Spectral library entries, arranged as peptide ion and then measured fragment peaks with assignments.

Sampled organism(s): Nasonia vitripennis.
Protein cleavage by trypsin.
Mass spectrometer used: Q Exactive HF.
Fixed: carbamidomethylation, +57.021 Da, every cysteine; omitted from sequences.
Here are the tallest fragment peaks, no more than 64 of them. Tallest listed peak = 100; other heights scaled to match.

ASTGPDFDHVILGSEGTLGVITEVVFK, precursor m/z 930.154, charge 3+
201.1236 = 7.4; 215.1381 = 7.4 int(TL); 242.1123 = 5.5 b3-H2O;
261.1590 = 6.0; 294.1804 = 16.4 y2; 393.2492 = 13.5 y3;
429.2408 = 6.5; 492.3167 = 9.6 y4; 527.2401 = 8.0;
542.3195 = 5.2; 599.3472 = 8.9; 621.3618 = 9.6 y5;
685.8124 = 7.6; 698.4216 = 7.0; 700.3921 = 4.9;
722.4092 = 25.4 y6; 824.3898 = 5.5; 833.8878 = 9.6 b17-H2O²⁺;
835.4956 = 40.6 y7; 881.4174 = 7.5; 891.4604 = 5.3;
928.3864 = 5.7 b9; 934.5634 = 19.4 y8; 935.5347 = 11.4;
964.4590 = 5.3; 982.4648 = 6.1; 991.5833 = 100.0 y9;
994.4894 = 6.3; 999.4614 = 5.1 a10; 1027.4446 = 17.4 b10;
1031.5740 = 13.2; 1069.5227 = 8.1; 1095.5323 = 6.3;
1100.5802 = 11.1; 1104.6727 = 24.4 y10; 1129.5535 = 5.1;
1139.5526 = 5.6; 1140.5375 = 31.5 b11; 1163.6029 = 11.3;
1178.6479 = 12.5; 1183.5693 = 5.9; 1199.6304 = 5.4;
1205.7181 = 7.7 y11; 1207.6333 = 10.5; 1208.6294 = 11.4;
1242.5679 = 7.4; 1253.6149 = 25.0 b12; 1262.7249 = 22.9 y12;
1264.6821 = 5.8; 1309.6718 = 6.6; 1310.6372 = 10.8 b13;
1312.7290 = 7.4; 1313.7107 = 5.3; 1321.6965 = 5.8 b26²⁺;
1370.6309 = 6.9; 1391.7307 = 14.9; 1398.6665 = 5.2;
1483.7032 = 4.9; 1490.7538 = 5.0; 1526.7225 = 6.0 b15;
1527.7012 = 8.2; 1535.8423 = 6.4 y15; 1536.8202 = 6.1;
1666.7583 = 5.7 b17-H2O
Assignment confidence: confident, 99%

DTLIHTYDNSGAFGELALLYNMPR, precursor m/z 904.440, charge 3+
186.1231 = 11.8; 187.0706 = 9.3 int(GE); 205.0964 = 7.2 int(FG);
228.1337 = 38.9; 243.1321 = 7.4 int(EL); 255.1445 = 8.6 y2-NH3;
272.1710 = 36.8 y2; 288.2012 = 8.9; 293.1122 = 7.6;
300.1533 = 8.1 int(GEL); 305.1811 = 22.3; 330.1664 = 6.6 b3;
334.1384 = 16.6 int(FGE); 341.2172 = 13.2; 403.2115 = 12.7 y3;
404.2563 = 7.3; 517.2561 = 29.4 y4; 518.2934 = 13.7;
540.2996 = 9.5; 600.2650 = 8.5 b11-H2O²⁺; 619.3404 = 39.3;
639.3730 = 6.8; 644.7924 = 8.8 b12²⁺; 680.3159 = 100.0 y5;
682.3136 = 10.7; 718.4161 = 29.3; 738.3259 = 8.2 b14-NH3²⁺;
746.8374 = 11.1 b14²⁺; 793.4000 = 77.1 y6; 811.3530 = 16.4 b15²⁺;
838.5092 = 10.4; 881.4708 = 52.9; 883.4599 = 6.9;
906.4841 = 75.8 y7; 937.5732 = 11.4; 959.4445 = 11.1 b8;
977.5220 = 70.6 y8; 1010.5135 = 33.0; 1035.4625 = 11.3;
1073.4840 = 9.1 b9; 1090.6063 = 27.4 y9; 1108.6398 = 14.3;
1128.0232 = 6.6; 1128.5205 = 15.3; 1160.5142 = 8.0 b10;
1173.5692 = 20.6; 1185.0640 = 10.7; 1185.5371 = 8.2;
1199.5193 = 8.8 b11-H2O; 1200.5103 = 9.1 b11-NH3; 1207.5608 = 8.7;
1217.5363 = 10.0 b11; 1219.6320 = 8.7; 1221.7183 = 8.6;
1260.5952 = 6.7 b23-NH3²⁺; 1270.5765 = 9.1 b12-H2O; 1271.5605 = 10.1 b12-NH3;
1276.6716 = 23.9 y11; 1288.5850 = 77.2 b12; 1359.6449 = 24.0;
1423.7452 = 8.4 y12; 1435.6453 = 15.5 b13; 1488.6832 = 11.4;
1621.7053 = 14.4 b15
Assignment confidence: confident, 99%

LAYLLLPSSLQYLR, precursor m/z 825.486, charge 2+
120.0804 = 17.7; 129.1018 = 9.6; 130.0643 = 7.3;
130.0859 = 4.8; 136.0751 = 31.8 imm(Y); 141.1018 = 5.2;
147.1124 = 7.5; 157.1331 = 3.8 a2; 159.0912 = 4.3;
171.1125 = 2.0; 173.1280 = 1.9 int(SL-CO); 175.1187 = 7.1 y1;
183.1483 = 5.0 int(LP-CO); 185.1280 = 4.9 b2; 185.1651 = 2.1;
186.0869 = 1.9; 197.1278 = 2.2; 199.1792 = 5.4 int(LL-CO);
201.0864 = 9.8; 201.1221 = 7.3 int(SL); 211.1436 = 2.1 int(LP);
214.1177 = 3.0; 227.1742 = 5.8 int(LL); 229.1160 = 6.6;
235.1066 = 4.0 int(AY); 249.1585 = 4.4 int(YL-CO); 272.1733 = 4.9;
277.1537 = 8.5 int(YL); 298.2113 = 4.3; 302.5027 = 3.0;
303.1685 = 4.2; 311.1704 = 2.0; 314.1697 = 1.9;
340.2576 = 2.1 int(LLL); 348.1906 = 25.2 b3; 390.2382 = 6.7 int(YLL);
411.2945 = 5.2; 416.2512 = 4.3; 431.2614 = 1.9;
433.2802 = 7.7 a4; 461.2732 = 24.7 b4; 501.2397 = 2.0;
503.3204 = 2.1 int(YLLL); 529.3400 = 6.5; 537.2413 = 2.0;
546.3633 = 8.2 a5; 574.3575 = 11.7 b5; 604.3364 = 2.1;
797.4042 = 1.8; 839.5280 = 4.6; 866.4628 = 2.1 y7;
946.4819 = 4.0; 963.5211 = 100.0 y8; 1025.4797 = 2.1;
1030.4928 = 2.0; 1074.5012 = 2.0; 1075.0183 = 1.9;
1076.6090 = 26.0 y9; 1153.5718 = 7.5; 1177.5691 = 4.2;
1189.6912 = 15.8 y10; 1252.6364 = 3.3; 1302.7654 = 3.7 y11;
1323.6548 = 1.9
Assignment confidence: confident, 99%

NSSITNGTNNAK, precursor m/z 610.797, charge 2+
86.0969 = 20.2 imm(L/I); 87.0557 = 4.1 a1; 88.0396 = 2.5;
110.0715 = 3.3; 115.0506 = 7.4; 129.0659 = 3.8;
129.1026 = 12.3 y1-H2O; 147.1129 = 10.7 y1; 155.0820 = 2.6;
157.0603 = 13.5; 173.1280 = 12.4; 174.0871 = 31.6 a2;
175.1186 = 4.3; 184.0724 = 7.7 b2-H2O; 185.0561 = 2.8 b2-NH3;
201.1231 = 4.1 y2-NH3; 202.0821 = 63.6 b2; 215.0563 = 3.1;
215.1401 = 2.2 int(IT); 216.0982 = 2.3 int(TN); 218.1484 = 3.2 y2;
225.0984 = 3.7; 229.0943 = 2.7 int(NN); 239.0942 = 6.8;
239.1170 = 3.0; 241.0915 = 2.7; 253.0926 = 18.6;
254.0746 = 6.2; 271.1035 = 53.2 b3-H2O; 284.1611 = 2.3 int(SIT-H2O);
285.0094 = 3.1; 289.1126 = 13.6 b3; 299.0615 = 9.0;
301.1290 = 3.0; 302.1690 = 2.7 int(SIT); 302.4599 = 2.4;
332.1924 = 3.7 y3; 352.1974 = 4.2; 355.0691 = 38.8;
366.1780 = 3.4; 373.0799 = 2.3; 384.1880 = 19.1 b4-H2O;
415.0385 = 2.8; 446.2341 = 10.0 y4; 501.2567 = 3.7 y10-H2O²⁺;
501.7494 = 2.7 y10-NH3²⁺; 547.2777 = 4.0 y5; 579.2823 = 3.4;
600.8088 = 3.2; 601.3047 = 3.7; 601.7971 = 2.9 precursor-H2O²⁺;
604.3044 = 29.4 y6; 651.3181 = 3.0; 701.3249 = 2.7 y7-NH3;
718.3474 = 34.5 y7; 770.3990 = 2.3; 801.3867 = 3.3 y8-H2O;
802.3644 = 21.6 y8-NH3; 819.3941 = 100.0 y8; 915.4528 = 2.7 y9-NH3;
932.4777 = 28.1 y9; 1002.4811 = 4.1 y10-NH3; 1019.5076 = 30.0 y10;
1116.5161 = 2.4
Assignment confidence: confident, 99%

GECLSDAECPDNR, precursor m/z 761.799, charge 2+
110.0713 = 7.0; 126.0550 = 6.4; 129.1023 = 44.2;
130.0862 = 9.3; 133.0427 = 40.1 imm(C(cam)); 138.0550 = 9.9;
141.0653 = 4.3; 143.1176 = 13.3; 147.1125 = 15.0;
168.0656 = 9.5; 171.1133 = 7.9; 173.1286 = 3.7;
175.1186 = 19.2 y1; 186.0753 = 4.3; 187.0711 = 11.5 b2;
226.1182 = 8.6; 230.1135 = 4.3; 242.1501 = 7.1;
244.1291 = 4.1; 246.1271 = 26.5 int(CL-CO); 256.0927 = 23.0;
272.1677 = 4.1; 274.1209 = 11.0 int(CL); 289.1615 = 42.3 y2;
315.1642 = 10.2; 341.1812 = 7.4; 347.1017 = 63.9 b3;
361.1533 = 7.7 int(CLS); 369.1754 = 11.8; 422.2040 = 9.6;
460.1863 = 3.7 b4; 467.2597 = 3.9; 484.2110 = 3.9 y4-NH3;
485.2706 = 8.0; 501.2415 = 46.1 y4; 543.3177 = 6.5;
547.2156 = 4.1 b5; 644.2418 = 4.1; 661.2704 = 45.6 y5;
699.4347 = 12.2; 725.3362 = 8.2; 729.8445 = 7.2;
740.3613 = 9.0; 743.3803 = 3.8; 744.4165 = 16.4;
745.3932 = 23.2; 752.3702 = 7.4; 763.4059 = 60.7;
790.3144 = 32.7 y6; 861.3486 = 42.4 y7; 869.5079 = 18.9;
899.9929 = 7.2; 940.5466 = 15.8; 943.4947 = 4.2;
952.9637 = 8.0; 976.3782 = 38.4 y8; 977.3696 = 13.6;
996.4433 = 3.9; 1039.6062 = 12.0; 1045.3978 = 7.0 y9-H2O;
1063.4083 = 100.0 y9; 1110.6508 = 13.7; 1176.4928 = 27.5 y10;
1178.4834 = 4.2
Assignment confidence: confident, 99%

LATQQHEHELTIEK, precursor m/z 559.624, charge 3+
129.1021 = 26.6 y1-H2O; 130.0862 = 6.6 y1-NH3; 136.0759 = 3.2;
143.1176 = 52.0; 147.1124 = 10.8 y1; 157.1332 = 16.9 a2;
171.1125 = 34.7; 175.1189 = 17.8; 185.1280 = 10.6 b2;
189.0866 = 3.1; 229.1179 = 2.8; 230.1126 = 3.5;
240.1339 = 3.4; 258.1448 = 6.9 y2-H2O; 269.1234 = 2.8;
276.1550 = 6.7 y2; 300.1538 = 6.0; 310.1748 = 2.7;
367.2428 = 4.3; 389.2385 = 2.6 y3; 444.2203 = 19.8;
459.9241 = 12.5; 466.7644 = 3.3; 490.2889 = 3.8 y4;
492.2455 = 3.0; 494.2599 = 3.5; 496.9342 = 17.0;
498.2470 = 3.0 y12³⁺; 498.5843 = 3.1 y12³⁺ M+1; 502.9371 = 3.0;
543.7548 = 3.3; 549.7833 = 4.8; 550.2686 = 3.8;
550.7570 = 2.7; 553.9535 = 2.9 precursor-NH3³⁺; 568.2946 = 4.3 y9²⁺;
584.3290 = 3.0; 603.3714 = 3.7 y5; 623.3122 = 4.1 y10-H2O²⁺;
623.8092 = 6.5 y10-NH3²⁺; 624.3021 = 3.3; 635.8157 = 4.0 b11-H2O²⁺;
680.3751 = 5.5; 680.8755 = 5.9; 687.3553 = 4.6;
687.8383 = 5.6 y11-NH3²⁺; 689.3819 = 100.0; 696.3484 = 3.1 y11²⁺;
730.4171 = 2.9; 732.4066 = 3.1 y6; 738.3594 = 3.6 y12-NH3²⁺;
744.8987 = 16.7; 746.8714 = 21.5 y12²⁺; 753.9031 = 52.8;
758.3734 = 2.7; 773.3874 = 5.2 y13-H2O²⁺; 782.3916 = 14.6 y13²⁺;
831.4411 = 6.9; 869.4794 = 3.8 y7; 917.4794 = 2.7;
932.5179 = 5.1; 1011.5181 = 6.2; 1135.5676 = 3.8 y9;
1203.6482 = 3.9
Assignment confidence: confident, 99%